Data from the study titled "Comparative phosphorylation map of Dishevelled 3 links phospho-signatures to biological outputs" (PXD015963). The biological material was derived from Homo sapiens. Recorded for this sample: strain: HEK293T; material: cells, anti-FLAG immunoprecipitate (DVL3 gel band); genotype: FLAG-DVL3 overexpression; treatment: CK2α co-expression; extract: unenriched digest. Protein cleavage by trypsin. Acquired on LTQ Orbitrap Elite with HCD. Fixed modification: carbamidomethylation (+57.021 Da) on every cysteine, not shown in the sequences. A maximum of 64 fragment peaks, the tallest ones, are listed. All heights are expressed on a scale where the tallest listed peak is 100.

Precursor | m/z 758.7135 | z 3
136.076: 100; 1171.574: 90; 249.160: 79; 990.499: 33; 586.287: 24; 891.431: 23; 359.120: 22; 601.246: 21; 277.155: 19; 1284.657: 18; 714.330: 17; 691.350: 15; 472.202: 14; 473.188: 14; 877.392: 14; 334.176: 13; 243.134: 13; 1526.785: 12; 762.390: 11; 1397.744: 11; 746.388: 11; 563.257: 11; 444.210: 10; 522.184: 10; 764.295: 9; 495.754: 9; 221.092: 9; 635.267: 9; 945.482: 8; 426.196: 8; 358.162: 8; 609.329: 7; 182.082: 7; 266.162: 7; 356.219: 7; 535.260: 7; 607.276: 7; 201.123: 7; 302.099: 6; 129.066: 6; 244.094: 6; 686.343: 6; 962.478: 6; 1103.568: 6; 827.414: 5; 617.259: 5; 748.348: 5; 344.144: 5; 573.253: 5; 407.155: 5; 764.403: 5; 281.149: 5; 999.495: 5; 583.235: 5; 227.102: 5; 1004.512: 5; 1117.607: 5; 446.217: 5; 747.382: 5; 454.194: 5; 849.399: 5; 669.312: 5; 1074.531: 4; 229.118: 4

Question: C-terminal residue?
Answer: Tyrosine, symbol Y.

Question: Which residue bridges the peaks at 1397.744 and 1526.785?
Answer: That is a gap of 129.041, so it matches glutamate (E) (residue mass 129.043).

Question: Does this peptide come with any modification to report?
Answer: Modifications to report: none.

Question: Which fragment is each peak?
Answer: y1 +Y at 182.082 | y2 +V at 281.149 | y5 +KAE at 609.329 | y6 +H at 746.388 | y8 +AQ at 945.482 | y9 +E at 1074.531 | y10 +P at 1171.574 | y10++ at 586.287 | y11 +L at 1284.657 | y12 +L at 1397.744 | y13 +E at 1526.785 | y18++ at 999.495 | b2 +IY at 277.155 | b3 +G at 334.176 | b6 +ADD at 635.267 | b7 +I at 748.348 | b8 +E at 877.392 | b10 +LL at 1103.568 | y17-NH3++ at 962.478 | y18-H2O++ at 990.499 | b6-H2O at 617.259 | a2 at 249.160 | a6 at 607.276 | a8 at 849.399 | int GA at 129.066 | int DI-CO at 201.123 | int YG at 221.092 | int PE at 227.102 | int DI at 229.118 | int IE at 243.134 | int GAD at 244.094 | int HK at 266.162 | int ADD at 302.099 | int DDI at 344.144 | int IEL at 356.219 | int DIE at 358.162 | int GADD at 359.120 | int YGAD at 407.155 | int PEAQ at 426.196 | int DDIE at 473.188 | int PEAQH at 563.257 | int PEAQHK at 691.350 | imm(Y) at 136.076

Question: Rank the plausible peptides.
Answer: IYGADDIELLPEAQHKAEVY
Assignment confidence: very high

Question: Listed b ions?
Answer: b2, b3, b6, b7, b8 and b10.

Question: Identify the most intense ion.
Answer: The peak at m/z 136.076 comes from imm(Y), that is, the immonium ion of tyrosine.